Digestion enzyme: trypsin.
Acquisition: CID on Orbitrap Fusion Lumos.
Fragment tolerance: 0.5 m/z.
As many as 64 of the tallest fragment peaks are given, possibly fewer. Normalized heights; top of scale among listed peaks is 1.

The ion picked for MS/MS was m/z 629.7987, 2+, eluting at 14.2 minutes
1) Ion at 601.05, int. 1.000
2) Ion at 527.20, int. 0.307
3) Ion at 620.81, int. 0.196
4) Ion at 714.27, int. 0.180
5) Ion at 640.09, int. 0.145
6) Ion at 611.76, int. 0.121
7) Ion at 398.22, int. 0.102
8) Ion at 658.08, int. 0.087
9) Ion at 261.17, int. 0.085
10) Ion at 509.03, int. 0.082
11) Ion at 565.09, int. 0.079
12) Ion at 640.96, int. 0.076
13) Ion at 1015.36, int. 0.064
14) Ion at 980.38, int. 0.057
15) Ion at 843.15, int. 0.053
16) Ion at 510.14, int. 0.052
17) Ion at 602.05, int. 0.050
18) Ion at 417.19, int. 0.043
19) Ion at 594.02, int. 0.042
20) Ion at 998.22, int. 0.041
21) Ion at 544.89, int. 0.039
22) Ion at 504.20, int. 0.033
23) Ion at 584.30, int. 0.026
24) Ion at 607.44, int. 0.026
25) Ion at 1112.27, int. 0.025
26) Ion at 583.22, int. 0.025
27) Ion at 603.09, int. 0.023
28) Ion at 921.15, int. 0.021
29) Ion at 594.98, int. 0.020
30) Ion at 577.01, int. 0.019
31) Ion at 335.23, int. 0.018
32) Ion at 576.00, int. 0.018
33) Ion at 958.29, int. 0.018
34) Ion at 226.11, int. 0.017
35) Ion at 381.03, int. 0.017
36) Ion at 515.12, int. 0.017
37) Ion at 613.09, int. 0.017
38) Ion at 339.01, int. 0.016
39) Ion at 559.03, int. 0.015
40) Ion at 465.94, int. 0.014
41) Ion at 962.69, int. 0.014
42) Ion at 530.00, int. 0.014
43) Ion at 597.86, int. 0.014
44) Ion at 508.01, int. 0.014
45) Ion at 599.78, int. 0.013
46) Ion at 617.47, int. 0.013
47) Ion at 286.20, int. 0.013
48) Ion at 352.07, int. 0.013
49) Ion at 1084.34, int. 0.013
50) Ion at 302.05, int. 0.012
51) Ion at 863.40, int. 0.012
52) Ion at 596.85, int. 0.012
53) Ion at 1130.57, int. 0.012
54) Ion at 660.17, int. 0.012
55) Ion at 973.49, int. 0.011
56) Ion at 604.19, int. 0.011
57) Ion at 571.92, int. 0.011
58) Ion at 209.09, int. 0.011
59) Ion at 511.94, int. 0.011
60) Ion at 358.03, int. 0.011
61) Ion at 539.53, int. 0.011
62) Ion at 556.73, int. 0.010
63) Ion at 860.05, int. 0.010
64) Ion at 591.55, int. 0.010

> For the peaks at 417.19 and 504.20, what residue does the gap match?
Delta = 87.01; match: serine (S) (residue mass 87.03).

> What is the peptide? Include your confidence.
ENGDELPSGVNK
Posterior probability: 99%
Could also be: none close

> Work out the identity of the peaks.
mz,ion
261.17,y2
417.19,y4
504.20,y5
527.20,b5-H2O
544.89,b5
565.09,y11²⁺
583.22,y6-H2O
584.30,y6-NH3
601.05,y6
602.05,y6 M+1
620.81,parent-H2O²⁺
640.09,b6-H2O
658.08,b6
714.27,y7
843.15,y8
980.38,b10-H2O
1015.36,y10